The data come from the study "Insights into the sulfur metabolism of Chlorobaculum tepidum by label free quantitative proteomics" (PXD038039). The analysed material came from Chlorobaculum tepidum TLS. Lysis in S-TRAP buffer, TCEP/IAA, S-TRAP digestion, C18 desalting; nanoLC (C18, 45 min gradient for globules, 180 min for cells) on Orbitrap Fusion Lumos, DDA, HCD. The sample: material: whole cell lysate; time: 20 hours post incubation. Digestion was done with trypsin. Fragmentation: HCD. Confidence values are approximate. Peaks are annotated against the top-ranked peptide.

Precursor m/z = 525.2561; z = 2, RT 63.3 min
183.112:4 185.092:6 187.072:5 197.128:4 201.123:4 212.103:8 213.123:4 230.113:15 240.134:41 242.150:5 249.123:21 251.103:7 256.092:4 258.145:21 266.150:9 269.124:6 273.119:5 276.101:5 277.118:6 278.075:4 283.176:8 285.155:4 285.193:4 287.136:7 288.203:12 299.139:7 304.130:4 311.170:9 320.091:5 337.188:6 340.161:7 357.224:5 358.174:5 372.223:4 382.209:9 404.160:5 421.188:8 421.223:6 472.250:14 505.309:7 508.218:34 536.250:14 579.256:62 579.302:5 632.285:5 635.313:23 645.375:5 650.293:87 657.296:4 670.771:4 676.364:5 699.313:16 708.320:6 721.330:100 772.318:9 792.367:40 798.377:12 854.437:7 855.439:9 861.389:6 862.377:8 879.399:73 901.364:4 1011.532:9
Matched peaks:
183.112 internal LS-H2O
201.123 internal LS
212.103 internal SAA-H2O
230.113 internal SAA
240.134 b3-H2O+
258.145 b3+
273.119 y2-NH3+
285.155 internal AAAA
311.170 b4-H2O+
382.209 b5-H2O+
404.160 y3-NH3+
421.188 y3+
508.218 y4+
579.256 y5+
632.285 y6-H2O+
650.293 y6+
721.330 y7+
792.367 y8+
861.389 y9-H2O+
862.377 y9-NH3+
879.399 y9+
Match: GLSAAAASMDR (99%)
PTMs: none
Error: +0.5 ppm
Matched intensity: 63%
Cleavages seen: 7 of 10
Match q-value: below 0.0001
Source protein: Uridylate kinase (pyrH, P59003)
Position in protein: 58-68
Species: Chlorobaculum tepidum
Observed mass: 1048.498 Da